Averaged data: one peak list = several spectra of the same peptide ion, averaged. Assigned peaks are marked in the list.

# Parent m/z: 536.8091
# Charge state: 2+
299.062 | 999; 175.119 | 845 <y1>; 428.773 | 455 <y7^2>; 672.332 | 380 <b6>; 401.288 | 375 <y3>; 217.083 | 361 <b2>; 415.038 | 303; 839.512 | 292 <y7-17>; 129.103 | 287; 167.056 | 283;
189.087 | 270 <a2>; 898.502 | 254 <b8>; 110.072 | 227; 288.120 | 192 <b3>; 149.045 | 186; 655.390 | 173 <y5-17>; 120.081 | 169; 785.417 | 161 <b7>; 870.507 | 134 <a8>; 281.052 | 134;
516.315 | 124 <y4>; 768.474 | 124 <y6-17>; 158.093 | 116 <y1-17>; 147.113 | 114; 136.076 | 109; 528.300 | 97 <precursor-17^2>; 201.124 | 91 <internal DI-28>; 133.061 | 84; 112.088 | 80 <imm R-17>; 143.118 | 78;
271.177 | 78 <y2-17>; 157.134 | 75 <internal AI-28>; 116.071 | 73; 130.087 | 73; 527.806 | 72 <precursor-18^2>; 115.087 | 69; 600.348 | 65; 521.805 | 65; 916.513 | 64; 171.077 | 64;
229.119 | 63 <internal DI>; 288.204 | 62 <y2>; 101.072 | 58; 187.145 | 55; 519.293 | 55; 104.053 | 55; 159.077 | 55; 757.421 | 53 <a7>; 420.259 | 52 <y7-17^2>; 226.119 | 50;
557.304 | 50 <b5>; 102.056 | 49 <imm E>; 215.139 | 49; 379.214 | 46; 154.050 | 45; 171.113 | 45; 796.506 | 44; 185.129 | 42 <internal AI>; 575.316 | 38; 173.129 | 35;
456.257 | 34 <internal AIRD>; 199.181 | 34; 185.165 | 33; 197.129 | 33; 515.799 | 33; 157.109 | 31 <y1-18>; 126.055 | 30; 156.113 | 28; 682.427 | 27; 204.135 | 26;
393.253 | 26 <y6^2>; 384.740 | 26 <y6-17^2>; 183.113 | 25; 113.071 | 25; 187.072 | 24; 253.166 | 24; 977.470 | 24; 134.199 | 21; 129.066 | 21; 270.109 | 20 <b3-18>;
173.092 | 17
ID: SEAIRDILR 99%
Modified residues: none | Molecular formula: C45H81N15O15 | Theoretical neutral mass: 1071.6037 Da | Share of listed intensity explained: 54%

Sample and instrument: Sample from Escherichia coli. The peptide ions were fragmented by HCD.